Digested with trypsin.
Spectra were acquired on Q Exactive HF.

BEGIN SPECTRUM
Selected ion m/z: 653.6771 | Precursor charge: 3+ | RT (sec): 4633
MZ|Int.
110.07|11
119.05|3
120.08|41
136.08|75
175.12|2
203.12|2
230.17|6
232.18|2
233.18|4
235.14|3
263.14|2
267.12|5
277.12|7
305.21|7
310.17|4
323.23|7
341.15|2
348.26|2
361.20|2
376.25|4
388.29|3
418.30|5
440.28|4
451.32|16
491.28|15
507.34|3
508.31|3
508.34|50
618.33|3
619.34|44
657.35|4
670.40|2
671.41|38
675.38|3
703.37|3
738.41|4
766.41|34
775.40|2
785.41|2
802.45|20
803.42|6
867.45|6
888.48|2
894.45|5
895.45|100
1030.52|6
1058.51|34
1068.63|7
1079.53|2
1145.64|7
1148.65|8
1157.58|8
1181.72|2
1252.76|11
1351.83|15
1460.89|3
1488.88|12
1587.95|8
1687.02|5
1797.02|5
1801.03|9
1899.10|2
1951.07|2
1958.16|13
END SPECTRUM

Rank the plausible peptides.
#1 [TMTpro]-ADQFEYVMYGK[TMTpro] | 99%

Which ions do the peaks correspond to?
120.08: Imm-F
136.08: Imm-Y
235.14: YV-CO internal
263.14: YV internal
277.12: FE internal
305.21: cleaved tag
348.26: a1
376.25: b1
451.32: y1
491.28: b2
508.34: y2
619.34: b3
671.41: y3
738.41: a4
766.41: b4
802.45: y4
867.45: a5
895.45: b5
1030.52: a6
1058.51: b6
1157.58: b7

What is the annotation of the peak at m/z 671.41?
The identity of the m/z 671.41 peak is y3: the last 3 residues (YGK), charge 1+.

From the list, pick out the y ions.
y1, y2, y3 and y4.